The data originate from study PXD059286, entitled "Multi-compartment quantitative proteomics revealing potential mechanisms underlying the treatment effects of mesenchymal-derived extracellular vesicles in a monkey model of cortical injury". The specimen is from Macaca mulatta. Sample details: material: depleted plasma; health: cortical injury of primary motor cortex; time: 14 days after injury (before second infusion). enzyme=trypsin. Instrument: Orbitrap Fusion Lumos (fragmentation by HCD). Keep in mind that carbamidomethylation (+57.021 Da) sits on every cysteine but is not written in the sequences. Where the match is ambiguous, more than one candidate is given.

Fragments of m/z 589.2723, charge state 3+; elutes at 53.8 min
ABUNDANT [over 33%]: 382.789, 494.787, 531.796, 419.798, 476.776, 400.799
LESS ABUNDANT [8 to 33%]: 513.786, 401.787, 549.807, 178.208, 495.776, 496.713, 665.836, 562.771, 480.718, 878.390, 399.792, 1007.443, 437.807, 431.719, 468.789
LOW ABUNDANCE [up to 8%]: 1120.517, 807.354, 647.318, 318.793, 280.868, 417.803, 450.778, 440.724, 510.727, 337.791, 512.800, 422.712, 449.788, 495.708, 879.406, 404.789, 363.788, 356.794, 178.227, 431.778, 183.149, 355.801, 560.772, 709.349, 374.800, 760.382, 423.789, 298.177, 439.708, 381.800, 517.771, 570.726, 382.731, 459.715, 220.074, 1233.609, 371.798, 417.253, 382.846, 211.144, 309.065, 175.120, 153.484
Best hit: CSTSPLLEACTFH(+15.99)RA
How sure: 35%
Precursor neutral mass: 1764.795 Da
Peak annotations: y5 = 647.318, y6 +C = 807.354, y7 +A = 878.390, y7++ = 439.708, y8 +E = 1007.443, y9 +L = 1120.517, y9++ = 560.772, y10 +L = 1233.609, y11++ +P = 665.836, y12++ +S = 709.349, y8-NH3++ = 495.708, a2 = 220.074